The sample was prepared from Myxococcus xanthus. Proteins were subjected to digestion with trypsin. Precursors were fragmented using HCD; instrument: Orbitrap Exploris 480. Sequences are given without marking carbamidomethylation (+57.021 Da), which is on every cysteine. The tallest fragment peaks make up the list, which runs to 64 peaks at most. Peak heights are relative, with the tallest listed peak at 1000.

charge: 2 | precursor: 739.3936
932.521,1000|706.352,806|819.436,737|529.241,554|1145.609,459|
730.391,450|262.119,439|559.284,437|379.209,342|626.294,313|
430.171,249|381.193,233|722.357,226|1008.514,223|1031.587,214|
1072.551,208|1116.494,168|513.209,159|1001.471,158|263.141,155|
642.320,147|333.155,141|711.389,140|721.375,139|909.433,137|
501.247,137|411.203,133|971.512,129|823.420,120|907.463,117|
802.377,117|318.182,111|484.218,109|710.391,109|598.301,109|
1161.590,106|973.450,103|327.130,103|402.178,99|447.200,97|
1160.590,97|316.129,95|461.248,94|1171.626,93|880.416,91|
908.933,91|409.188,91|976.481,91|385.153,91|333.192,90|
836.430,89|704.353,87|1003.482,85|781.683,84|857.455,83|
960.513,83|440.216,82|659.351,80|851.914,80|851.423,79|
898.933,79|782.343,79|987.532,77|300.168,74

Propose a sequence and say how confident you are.
#1 QGFNVLIFPEGTR (almost certain, 99%)

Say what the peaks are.
| m/z | ion |
|---|---|
| 932.52 | y8 |
| 706.35 | y6 |
| 819.44 | y7 |
| 529.24 | b5-NH3 |
| 1145.61 | b10 |
| 730.39 | precursor-H2O++ |
| 262.12 | FN internal |
| 559.28 | y5 |
| 430.17 | b4-NH3 |
| 1031.59 | y9 |
| 642.32 | b6-NH3 |
| 333.16 | b3 |
| 447.20 | b4 |
| 316.13 | b3-NH3 |
| 333.19 | y3 |
| 659.35 | b6 |
Another precursor seems to contribute: VLFVNEDTEVTNFGEHLVR (3+), giving y6 710.39, y8 971.51, y9 1072.55, y10 1171.63